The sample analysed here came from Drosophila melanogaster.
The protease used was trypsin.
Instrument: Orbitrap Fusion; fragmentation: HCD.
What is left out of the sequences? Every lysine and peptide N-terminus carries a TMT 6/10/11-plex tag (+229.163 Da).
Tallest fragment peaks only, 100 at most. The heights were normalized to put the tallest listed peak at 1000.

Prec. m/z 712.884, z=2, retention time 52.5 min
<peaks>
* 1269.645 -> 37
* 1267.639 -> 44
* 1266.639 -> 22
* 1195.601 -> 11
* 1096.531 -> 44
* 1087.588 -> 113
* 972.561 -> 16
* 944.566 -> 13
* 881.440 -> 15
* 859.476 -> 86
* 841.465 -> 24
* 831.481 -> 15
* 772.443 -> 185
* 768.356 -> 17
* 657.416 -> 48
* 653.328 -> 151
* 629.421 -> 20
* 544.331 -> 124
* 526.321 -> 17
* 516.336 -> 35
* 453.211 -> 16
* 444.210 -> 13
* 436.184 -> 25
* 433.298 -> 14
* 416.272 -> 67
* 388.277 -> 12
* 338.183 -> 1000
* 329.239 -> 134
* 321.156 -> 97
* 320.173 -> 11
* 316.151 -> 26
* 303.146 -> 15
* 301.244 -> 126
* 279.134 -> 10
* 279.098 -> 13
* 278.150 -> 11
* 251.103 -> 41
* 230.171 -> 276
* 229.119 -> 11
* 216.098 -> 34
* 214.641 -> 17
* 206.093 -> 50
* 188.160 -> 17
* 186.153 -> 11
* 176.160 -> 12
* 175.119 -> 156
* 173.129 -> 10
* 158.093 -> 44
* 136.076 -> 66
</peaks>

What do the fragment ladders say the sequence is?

Taking the precursor at m/z 712.884 with its charge of 2+, we get a neutral mass of 1423.753 Da.

y series, C-terminal end first, starting from the mass of water plus a proton (19.018):
y1 175.119: +156.101 = R
y2 338.183: +163.064 = Y
y3 453.211: +115.028 = D
y5 653.328: +200.117 = a gap (could be L/I + S, or T + V, in either order)
y6 768.356: +115.028 = D
y7 881.440: +113.084 = L/I
y9 1096.531: +215.091 = a gap (could be N + T, or Q + S, in either order)
Final y -> MH+: 328.23 = V with the terminal +229.16

The b series goes from the N-terminus, and its starting value is a proton (1.007):
b1 329.239: +328.232 = V with the terminal +229.16
b2 416.272: +87.033 = S
b3 544.331: +128.059 = Q
b4 657.416: +113.085 = L/I
b5 772.443: +115.027 = D
b6 859.476: +87.033 = S
b7 972.561: +113.085 = L/I
b8 1087.588: +115.027 = D
Beyond the last b ion, up to the whole peptide (MH+, less water): 319.16 = a gap (could be R + Y, in either order)

So the match is VSQLDSIDYR, and its mass works out to 1423.751 Da. Caveat: nothing in these steps tells L from I.

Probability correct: 0.99
Explained peaks: 136.076 Y immonium, 158.093 y1-NH3, 175.119 y1, 216.098 int SQ, 229.119 int LD, 230.171 tag ion, 251.103 int DY-CO, 279.098 int DY, 301.244 a1, 316.151 int LDS, 320.173 y2-H2O, 321.156 y2-NH3, 329.239 b1, 338.183 y2, 388.277 a2, 416.272 b2, 436.184 y3-NH3, 444.210 int SQLD, 453.211 y3, 516.336 a3, 526.321 b3-H2O, 544.331 b3, 629.421 a4, 653.328 y5, 657.416 b4, 768.356 y6, 772.443 b5, 831.481 a6, 841.465 b6-H2O, 859.476 b6, 881.440 y7, 944.566 a7, 972.561 b7, 1087.588 b8, 1096.531 y9